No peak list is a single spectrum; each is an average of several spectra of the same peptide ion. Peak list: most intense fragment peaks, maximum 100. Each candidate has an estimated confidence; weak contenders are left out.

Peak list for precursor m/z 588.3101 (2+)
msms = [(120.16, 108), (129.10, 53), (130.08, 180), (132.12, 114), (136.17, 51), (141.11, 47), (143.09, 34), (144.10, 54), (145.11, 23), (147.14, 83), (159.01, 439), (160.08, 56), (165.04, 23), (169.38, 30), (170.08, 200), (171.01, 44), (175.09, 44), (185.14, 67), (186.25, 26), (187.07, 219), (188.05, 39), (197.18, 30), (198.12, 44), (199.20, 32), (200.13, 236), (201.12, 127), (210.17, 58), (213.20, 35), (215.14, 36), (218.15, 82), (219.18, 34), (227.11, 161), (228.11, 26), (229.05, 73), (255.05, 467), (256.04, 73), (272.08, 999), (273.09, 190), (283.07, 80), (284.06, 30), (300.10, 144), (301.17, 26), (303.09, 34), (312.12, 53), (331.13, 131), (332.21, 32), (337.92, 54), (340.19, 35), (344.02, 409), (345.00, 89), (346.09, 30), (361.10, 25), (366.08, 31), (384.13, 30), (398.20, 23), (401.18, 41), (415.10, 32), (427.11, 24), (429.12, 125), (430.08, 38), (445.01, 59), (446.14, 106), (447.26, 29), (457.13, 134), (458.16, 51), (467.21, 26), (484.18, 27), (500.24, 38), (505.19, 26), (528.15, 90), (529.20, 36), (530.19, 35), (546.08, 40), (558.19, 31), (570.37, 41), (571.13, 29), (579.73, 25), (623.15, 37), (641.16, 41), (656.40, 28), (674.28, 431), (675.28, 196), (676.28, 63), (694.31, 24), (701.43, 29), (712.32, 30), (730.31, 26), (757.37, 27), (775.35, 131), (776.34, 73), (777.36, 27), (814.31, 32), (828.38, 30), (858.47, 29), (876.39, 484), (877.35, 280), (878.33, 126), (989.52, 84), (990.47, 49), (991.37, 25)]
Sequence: WITTPMDIAK (0.99)
Monoisotopic mass: 1174.6056 Da
Bonds covered: 8 of 9
Order taken from the database: P5-M6
Annotation: a2 272.08; y8 876.39; y6 674.28; y8 M+1 877.35; y2-H2O 200.13; y6 M+1 675.28; y1-NH3 130.08; b2 300.10; y3 331.13; y7 775.35; y4-NH3 429.12; y4 446.14; y9 989.52; y1 147.14; y2 218.15; b2-NH3 283.07; y7 M+1 776.34; y9 M+1 990.47; b3 401.18; y4-NH3 M+1 430.08; b6-H2O 712.32; y8-H2O 858.47; y4 M+1 447.26; y7-H2O 757.37; b4-H2O 484.18; b6 730.31

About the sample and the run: Species sampled: Zea mays. Fragmentation was done with HCD. Fragment tolerance: 0.5 m/z.